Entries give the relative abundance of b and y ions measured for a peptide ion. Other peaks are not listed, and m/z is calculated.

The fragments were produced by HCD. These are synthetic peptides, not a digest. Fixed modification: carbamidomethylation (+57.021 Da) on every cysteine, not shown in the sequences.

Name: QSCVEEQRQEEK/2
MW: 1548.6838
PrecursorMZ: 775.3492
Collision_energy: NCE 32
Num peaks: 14
147.113 36 y1
276.155 64 y2
376.129 30 b3
667.804 53 y10++
689.358 37 y5
702.296 50 b11++
711.320 46 y11++
817.416 39 y6
946.459 37 y7
1075.501 100 y8
1174.570 29 y9
1274.543 31 b10
1334.600 52 y10
1403.586 22 b11

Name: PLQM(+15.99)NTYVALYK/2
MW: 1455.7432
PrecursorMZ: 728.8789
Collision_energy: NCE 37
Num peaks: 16
147.113 98 y1
211.144 63 b2
310.176 100 y2
339.203 49 b3
423.260 25 y3
486.238 20 b4
494.297 50 y4
593.366 20 y5
600.281 12 b5
701.329 26 b6
756.429 15 y6
857.477 11 y7
864.392 29 b7
963.460 14 b8
971.520 18 y8
1034.498 10 b9

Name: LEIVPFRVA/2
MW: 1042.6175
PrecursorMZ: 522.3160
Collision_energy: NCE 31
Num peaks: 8
243.134 67 b2
295.176 12 y5++
356.218 22 b3
492.293 2 y4
589.346 100 y5
688.414 28 y6
801.498 43 y7
930.541 7 y8

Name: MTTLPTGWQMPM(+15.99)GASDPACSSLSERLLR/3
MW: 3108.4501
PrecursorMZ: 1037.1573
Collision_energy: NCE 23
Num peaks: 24
175.119 5 y1
233.095 18 b2
334.143 39 b3
447.227 18 b4
487.293 2 y8++
530.809 2 y9++
610.824 2 y10++
645.328 2 b6
694.869 45 y12++
795.899 5 y14++
831.417 2 y15++
859.928 3 y16++
888.428 63 b8
981.972 50 y18++
1016.487 12 b9
1047.492 14 y19++
1111.522 20 y20++
1147.527 4 b10
1204.561 6 y21++
1233.072 9 y22++
1283.596 6 y23++
1332.122 100 y24++
1388.731 23 y12
1439.188 2 y26++

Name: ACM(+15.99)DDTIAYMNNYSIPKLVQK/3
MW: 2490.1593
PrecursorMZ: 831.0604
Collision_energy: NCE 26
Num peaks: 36
147.113 11 y1
232.075 62 b2
244.166 2 y4++
275.171 16 y2
356.739 7 y6++
374.240 15 y3
379.110 8 b3
456.797 3 y8++
487.324 9 y4
494.137 9 b4
538.329 5 y9++
595.351 3 y10++
609.164 10 b5
615.419 2 y5
652.372 13 y11++
710.212 13 b6
712.472 100 y6
717.892 18 y12++
799.424 22 y13++
823.296 12 b7
825.556 10 y7
834.943 47 y14++
891.485 18 y15++
894.333 13 b8
912.588 39 y8
942.008 16 y16++
999.522 14 y17++
1057.035 24 y18++
1057.396 10 b9
1075.651 11 y9
1130.553 39 y19++
1189.694 10 y10
1303.737 15 y11
1434.777 12 y12
1597.841 7 y13
1668.878 7 y14

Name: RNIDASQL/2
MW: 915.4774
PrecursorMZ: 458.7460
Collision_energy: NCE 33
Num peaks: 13
132.102 26 y1
250.135 9 b4++
260.160 3 y2
271.151 6 b2
285.653 2 b5++
329.169 3 b6++
347.193 1 y3
384.235 16 b3
418.230 2 y4
499.262 100 b4
570.299 73 b5
657.331 45 b6
785.390 27 b7

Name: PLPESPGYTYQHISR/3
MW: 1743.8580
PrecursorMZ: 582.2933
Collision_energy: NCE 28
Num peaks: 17
175.119 7 y1
211.144 31 b2
256.651 2 y4++
262.151 5 y2
375.235 4 y3
534.267 6 y8++
562.778 4 y9++
611.304 34 y10++
640.353 4 y5
654.820 41 y11++
719.341 9 y12++
767.868 100 y13++
803.416 4 y6
824.410 9 y14++
904.464 7 y7
1221.601 10 y10
1308.633 3 y11

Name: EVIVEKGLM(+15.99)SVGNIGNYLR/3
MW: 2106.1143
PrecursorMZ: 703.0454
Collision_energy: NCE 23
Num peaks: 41
175.119 4 y1
229.118 35 b2
288.203 4 y2
342.202 15 b3
368.211 3 y6++
425.233 4 y7++
441.271 5 b4
451.266 4 y3
453.743 6 y8++
503.277 2 y9++
508.278 4 b9++
546.793 3 y10++
551.794 8 b10++
565.309 9 y4
570.313 4 b5
601.328 5 b11++
620.311 5 y11++
622.331 100 y5
629.839 6 b12++
676.853 1 y12++
686.861 9 b13++
705.364 1 y13++
735.415 19 y6
743.403 27 b14++
769.411 7 y14++
771.913 2 b15++
833.933 25 y15++
849.458 17 y7
868.514 5 b8
883.467 49 y16++
906.479 91 y8
910.467 2 b17++
940.009 74 y17++
989.543 2 y18++
1005.548 3 y9
1015.549 3 b9
1092.580 7 y10
1102.581 3 b10
1201.650 3 b11
1258.671 2 b12
1372.714 2 b13

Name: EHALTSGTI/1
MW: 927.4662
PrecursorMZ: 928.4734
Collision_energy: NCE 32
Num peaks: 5
267.109 68 b2
338.146 100 b3
451.230 37 b4
552.278 15 b5
639.310 15 b6

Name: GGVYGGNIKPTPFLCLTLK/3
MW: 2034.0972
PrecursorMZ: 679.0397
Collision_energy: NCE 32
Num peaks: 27
115.050 2 b2
147.113 15 y1
214.119 32 b3
260.197 13 y2
361.245 13 y3
377.182 4 b4
472.253 3 b10++
474.329 7 y4
496.286 29 y8++
595.336 3 y10++
605.268 4 b7
634.359 20 y5
659.384 19 y11++
718.352 7 b8
747.443 15 y6
801.458 12 y14++
829.969 60 y15++
846.447 3 b9
888.461 3 b17++
894.512 11 y7
911.500 13 y16++
991.565 39 y8
1044.547 6 b11
1092.612 6 y9
1189.665 100 y10
1317.760 18 y11
1430.844 3 y12